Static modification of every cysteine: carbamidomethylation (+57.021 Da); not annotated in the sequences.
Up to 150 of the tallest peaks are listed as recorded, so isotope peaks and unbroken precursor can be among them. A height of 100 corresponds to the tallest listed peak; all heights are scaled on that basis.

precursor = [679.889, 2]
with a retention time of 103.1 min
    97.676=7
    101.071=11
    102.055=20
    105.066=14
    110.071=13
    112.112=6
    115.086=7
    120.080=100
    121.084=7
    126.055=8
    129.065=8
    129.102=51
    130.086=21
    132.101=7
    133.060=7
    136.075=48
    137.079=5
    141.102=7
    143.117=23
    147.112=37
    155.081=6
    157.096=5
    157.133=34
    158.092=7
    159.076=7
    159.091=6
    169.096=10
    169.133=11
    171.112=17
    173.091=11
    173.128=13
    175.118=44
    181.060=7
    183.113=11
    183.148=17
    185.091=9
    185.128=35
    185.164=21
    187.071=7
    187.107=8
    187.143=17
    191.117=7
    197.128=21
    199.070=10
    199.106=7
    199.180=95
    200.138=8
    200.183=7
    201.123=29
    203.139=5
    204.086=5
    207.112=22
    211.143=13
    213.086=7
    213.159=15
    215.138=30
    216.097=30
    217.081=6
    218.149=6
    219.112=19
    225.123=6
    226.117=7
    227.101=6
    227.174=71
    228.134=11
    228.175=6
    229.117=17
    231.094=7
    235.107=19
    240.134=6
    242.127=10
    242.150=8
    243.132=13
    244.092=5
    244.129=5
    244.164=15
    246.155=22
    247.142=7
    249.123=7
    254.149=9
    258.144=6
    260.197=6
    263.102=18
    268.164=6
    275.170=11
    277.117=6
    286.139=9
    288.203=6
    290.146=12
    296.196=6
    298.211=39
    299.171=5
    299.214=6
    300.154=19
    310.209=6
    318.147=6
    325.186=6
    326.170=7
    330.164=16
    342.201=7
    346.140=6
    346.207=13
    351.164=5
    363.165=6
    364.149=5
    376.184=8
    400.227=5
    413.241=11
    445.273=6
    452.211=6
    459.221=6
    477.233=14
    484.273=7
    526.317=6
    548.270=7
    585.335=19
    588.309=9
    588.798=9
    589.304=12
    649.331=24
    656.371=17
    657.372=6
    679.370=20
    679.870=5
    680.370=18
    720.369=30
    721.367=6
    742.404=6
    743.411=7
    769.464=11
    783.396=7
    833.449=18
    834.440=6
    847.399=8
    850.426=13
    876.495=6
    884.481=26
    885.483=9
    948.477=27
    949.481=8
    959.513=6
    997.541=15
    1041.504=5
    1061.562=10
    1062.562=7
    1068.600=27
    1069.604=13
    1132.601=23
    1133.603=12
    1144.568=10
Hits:
- LIALDLSGMVAGAK, probability 0.99
Modified residues: none; Molecular formula: C60H107N15O18S; Monoisotopic mass: 1357.7639 Da; Explained intensity: 29%; Bonds covered: 10 of 13; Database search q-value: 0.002; Measured neutral mass: 1357.763 Da; Order taken from the database: S7-M9
Annotated peaks: 147.112 (y1), 218.149 (y2), 275.170 (y3), 346.207 (y4), 445.273 (y5), 720.369 (y8), 833.449 (y9), 948.477 (y10), 1061.562 (y11), 1132.601 (y12), 227.174 (b2), 298.211 (b3), 526.317 (b5), 129.102 (y1-18), 130.086 (y1-17), 200.138 (y2-18), 201.123 (y2-17), 258.144 (y3-17), 199.180 (a2), 228.134 (internal VAG), 299.171 (internal VAGA), 300.154 (internal ALD), 342.201 (internal LDL), 200.183 (a2 13C), 228.175 (b2 13C), 299.214 (b3 13C), 721.367 (y8 13C), 949.481 (y10 13C), 1062.562 (y11 13C), 1133.603 (y12 13C)

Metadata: Proteolytic enzyme: trypsin. Fragment spectra were generated by HCD and measured on Q Exactive Plus.